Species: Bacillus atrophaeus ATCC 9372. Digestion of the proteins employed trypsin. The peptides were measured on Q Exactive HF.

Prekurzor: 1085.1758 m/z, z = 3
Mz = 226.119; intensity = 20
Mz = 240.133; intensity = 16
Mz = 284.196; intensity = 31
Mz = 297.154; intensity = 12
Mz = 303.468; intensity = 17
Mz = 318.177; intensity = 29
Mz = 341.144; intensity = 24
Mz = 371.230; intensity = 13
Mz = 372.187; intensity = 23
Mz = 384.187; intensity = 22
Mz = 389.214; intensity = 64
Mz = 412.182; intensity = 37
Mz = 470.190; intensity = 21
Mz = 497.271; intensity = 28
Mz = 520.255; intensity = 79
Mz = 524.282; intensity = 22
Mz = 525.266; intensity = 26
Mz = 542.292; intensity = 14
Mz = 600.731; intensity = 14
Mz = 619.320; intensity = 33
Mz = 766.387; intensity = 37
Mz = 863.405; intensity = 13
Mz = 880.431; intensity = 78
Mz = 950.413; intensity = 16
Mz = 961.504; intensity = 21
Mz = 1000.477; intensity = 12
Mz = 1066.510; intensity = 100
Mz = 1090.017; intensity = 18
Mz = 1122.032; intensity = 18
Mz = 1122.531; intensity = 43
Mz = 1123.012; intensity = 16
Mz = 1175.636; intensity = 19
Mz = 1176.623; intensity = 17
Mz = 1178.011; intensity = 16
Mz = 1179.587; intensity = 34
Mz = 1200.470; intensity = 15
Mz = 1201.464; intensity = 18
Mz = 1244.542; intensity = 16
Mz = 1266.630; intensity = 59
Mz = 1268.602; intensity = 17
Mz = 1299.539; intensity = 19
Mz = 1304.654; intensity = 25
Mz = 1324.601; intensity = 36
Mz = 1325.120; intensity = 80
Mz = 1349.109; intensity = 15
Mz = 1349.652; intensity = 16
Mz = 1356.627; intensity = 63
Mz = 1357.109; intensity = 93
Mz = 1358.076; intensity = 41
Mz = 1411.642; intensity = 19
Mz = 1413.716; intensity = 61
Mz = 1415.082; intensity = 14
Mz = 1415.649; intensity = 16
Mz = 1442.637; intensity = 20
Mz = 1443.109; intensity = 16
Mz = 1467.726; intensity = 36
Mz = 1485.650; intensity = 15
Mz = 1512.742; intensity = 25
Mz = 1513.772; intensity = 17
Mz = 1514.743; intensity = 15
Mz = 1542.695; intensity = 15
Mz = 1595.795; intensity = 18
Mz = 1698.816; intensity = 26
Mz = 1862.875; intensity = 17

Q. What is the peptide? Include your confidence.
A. GILSGNPQDEPM(+15.99)HYGEVFSLWNFVMAGNK
Conf.: 99%

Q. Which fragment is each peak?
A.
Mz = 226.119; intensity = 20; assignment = int(PQ)
Mz = 240.133; intensity = 16; assignment = unassigned
Mz = 284.196; intensity = 31; assignment = b(3)
Mz = 297.154; intensity = 12; assignment = unassigned
Mz = 303.468; intensity = 17; assignment = unassigned
Mz = 318.177; intensity = 29; assignment = y(3)
Mz = 341.144; intensity = 24; assignment = int(PQD)
Mz = 371.230; intensity = 13; assignment = b(4)
Mz = 372.187; intensity = 23; assignment = y(4)-NH3
Mz = 384.187; intensity = 22; assignment = unassigned
Mz = 389.214; intensity = 64; assignment = y(4)
Mz = 412.182; intensity = 37; assignment = unassigned
Mz = 470.190; intensity = 21; assignment = int(PQDE)
Mz = 497.271; intensity = 28; assignment = unassigned
Mz = 520.255; intensity = 79; assignment = y(5)
Mz = 524.282; intensity = 22; assignment = b(6)-H2O
Mz = 525.266; intensity = 26; assignment = b(6)-NH3
Mz = 542.292; intensity = 14; assignment = b(6)
Mz = 600.731; intensity = 14; assignment = unassigned
Mz = 619.320; intensity = 33; assignment = y(6)
Mz = 766.387; intensity = 37; assignment = y(7)
Mz = 863.405; intensity = 13; assignment = y(8)-NH3
Mz = 880.431; intensity = 78; assignment = y(8)
Mz = 950.413; intensity = 16; assignment = unassigned
Mz = 961.504; intensity = 21; assignment = unassigned
Mz = 1000.477; intensity = 12; assignment = unassigned
Mz = 1066.510; intensity = 100; assignment = y(9)
Mz = 1090.017; intensity = 18; assignment = y(19)-CH4SO^2+
Mz = 1122.032; intensity = 18; assignment = y(19)^2+
Mz = 1122.531; intensity = 43; assignment = y(19)^2+ 13C
Mz = 1123.012; intensity = 16; assignment = unassigned
Mz = 1175.636; intensity = 19; assignment = unassigned
Mz = 1176.623; intensity = 17; assignment = unassigned
Mz = 1178.011; intensity = 16; assignment = y(20)-NH3^2+
Mz = 1179.587; intensity = 34; assignment = y(10)
Mz = 1200.470; intensity = 15; assignment = unassigned
Mz = 1201.464; intensity = 18; assignment = unassigned
Mz = 1244.542; intensity = 16; assignment = b(22)^2+
Mz = 1266.630; intensity = 59; assignment = y(11)
Mz = 1268.602; intensity = 17; assignment = unassigned
Mz = 1299.539; intensity = 19; assignment = unassigned
Mz = 1304.654; intensity = 25; assignment = unassigned
Mz = 1324.601; intensity = 36; assignment = unassigned
Mz = 1325.120; intensity = 80; assignment = unassigned
Mz = 1349.109; intensity = 15; assignment = unassigned
Mz = 1349.652; intensity = 16; assignment = unassigned
Mz = 1356.627; intensity = 63; assignment = y(23)^2+
Mz = 1357.109; intensity = 93; assignment = unassigned
Mz = 1358.076; intensity = 41; assignment = unassigned
Mz = 1411.642; intensity = 19; assignment = unassigned
Mz = 1413.716; intensity = 61; assignment = y(12)
Mz = 1415.082; intensity = 14; assignment = unassigned
Mz = 1415.649; intensity = 16; assignment = unassigned
Mz = 1442.637; intensity = 20; assignment = unassigned
Mz = 1443.109; intensity = 16; assignment = unassigned
Mz = 1467.726; intensity = 36; assignment = unassigned
Mz = 1485.650; intensity = 15; assignment = y(26)^2+
Mz = 1512.742; intensity = 25; assignment = y(13)
Mz = 1513.772; intensity = 17; assignment = unassigned
Mz = 1514.743; intensity = 15; assignment = unassigned
Mz = 1542.695; intensity = 15; assignment = unassigned
Mz = 1595.795; intensity = 18; assignment = unassigned
Mz = 1698.816; intensity = 26; assignment = y(15)
Mz = 1862.875; intensity = 17; assignment = unassigned

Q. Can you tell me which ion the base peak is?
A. m/z 1066.510, ion y(9), the last 9 residues (WNFVMAGNK), charge 1+.

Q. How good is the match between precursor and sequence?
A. Computed m/z 1085.1742, giving +1.4 ppm error.

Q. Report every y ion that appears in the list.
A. y3, y4, y5, y6, y7, y8, y9, y10, y11, y12, y13, y15, y19, y23 and y26.